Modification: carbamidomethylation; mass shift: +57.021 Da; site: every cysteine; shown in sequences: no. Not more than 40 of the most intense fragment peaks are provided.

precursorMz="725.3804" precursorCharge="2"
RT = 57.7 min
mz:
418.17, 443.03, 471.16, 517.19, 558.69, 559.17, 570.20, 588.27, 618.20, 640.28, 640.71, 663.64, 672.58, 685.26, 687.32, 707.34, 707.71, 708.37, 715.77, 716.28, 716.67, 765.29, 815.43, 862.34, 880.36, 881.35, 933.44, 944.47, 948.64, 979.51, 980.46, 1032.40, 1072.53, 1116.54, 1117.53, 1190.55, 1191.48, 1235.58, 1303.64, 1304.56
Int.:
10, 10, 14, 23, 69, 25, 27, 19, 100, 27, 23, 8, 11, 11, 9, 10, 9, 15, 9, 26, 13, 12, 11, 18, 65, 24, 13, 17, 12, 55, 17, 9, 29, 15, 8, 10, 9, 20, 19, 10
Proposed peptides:
- TIYGAEQVAEQLK (99%)
Modified residues: none; Formula: C64H104N16O22; Mass error: -3.4 ppm; Explained intensity: 39%; Bond coverage: 9 of 12; Measured neutral mass: 1448.746 Da
Identified fragments:
517.19 → y4
588.27 → y5
618.20 → y11++
687.32 → y6
716.28 → prec-H2O++
815.43 → y7
862.34 → b8
933.44 → b9
944.47 → y8
1072.53 → y10
1190.55 → b11
1191.48 → b11 13C
1235.58 → y11
1303.64 → b12
1304.56 → b12 13C

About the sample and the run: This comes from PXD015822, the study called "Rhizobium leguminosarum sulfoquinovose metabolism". Sample species: Rhizobium cf. leguminosarum. Recorded for this sample: material: whole cell lysate; treatment: sulfoquinovose. enzyme=trypsin. The spectra come from LTQ Orbitrap Elite, and fragmentation was by CID. Expect fragment mass errors of up to 0.5 m/z.